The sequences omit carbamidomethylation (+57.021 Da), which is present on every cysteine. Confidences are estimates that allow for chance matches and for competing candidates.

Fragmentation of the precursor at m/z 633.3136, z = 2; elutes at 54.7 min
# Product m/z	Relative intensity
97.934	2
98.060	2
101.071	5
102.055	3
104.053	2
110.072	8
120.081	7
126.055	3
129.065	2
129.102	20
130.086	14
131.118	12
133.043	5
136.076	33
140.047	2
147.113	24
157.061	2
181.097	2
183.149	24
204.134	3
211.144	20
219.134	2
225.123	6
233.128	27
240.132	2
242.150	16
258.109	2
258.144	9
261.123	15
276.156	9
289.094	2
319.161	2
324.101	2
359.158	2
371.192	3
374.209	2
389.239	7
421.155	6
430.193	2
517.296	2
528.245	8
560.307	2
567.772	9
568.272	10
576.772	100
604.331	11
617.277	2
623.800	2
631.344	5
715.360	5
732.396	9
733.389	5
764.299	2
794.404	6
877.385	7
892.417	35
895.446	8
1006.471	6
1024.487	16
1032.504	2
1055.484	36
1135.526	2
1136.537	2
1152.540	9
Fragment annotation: y1 +K 147.113, y2 +E 276.156, y3 +L 389.239, y4 +Q 517.296, y5 +S 604.331, y6 +Q 732.396, y7 +C 892.417, y8 +Y 1055.484, y8 2+ 528.245, y9 +P 1152.540, y9 2+ 576.772, b2 +LP 211.144, b3 +Y 374.209, b7 877.385, y1-H2O 129.102, y1-NH3 130.086, y2-H2O 258.144, y6-NH3 715.360, y9-H2O 2+ 567.772, a2 183.149, internal-PY-CO 233.128, internal-QL 242.150, internal-PY 261.123, internal-CQ 289.094, internal-YC 324.101, internal-QLE 371.192, internal-PYC 421.155, internal-PYCQSQ 764.299, Imm-Q 101.071, Imm-E 102.055, Imm-C(cam) 133.043, Imm-Y 136.076, y9-H2O 2+ iso1 568.272
Possible sequences:
1. LPYCQSQLEK, very strong, 99%
Intensity explained: 80%; Bond coverage: 9 of 9; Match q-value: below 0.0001; Protein match: Golgi apparatus protein 1 (NEMVEDRAFT_v1g81294, A7RHA9); Residues: 76-85; Species: Nematostella vectensis; Neutral mass: 1264.613 Da; Residues the ladder does not order: none

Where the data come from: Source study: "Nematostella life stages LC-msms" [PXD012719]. The sample analysed here came from Nematostella vectensis. Protease for the digest: trypsin. How were the spectra acquired? On Q Exactive, using HCD.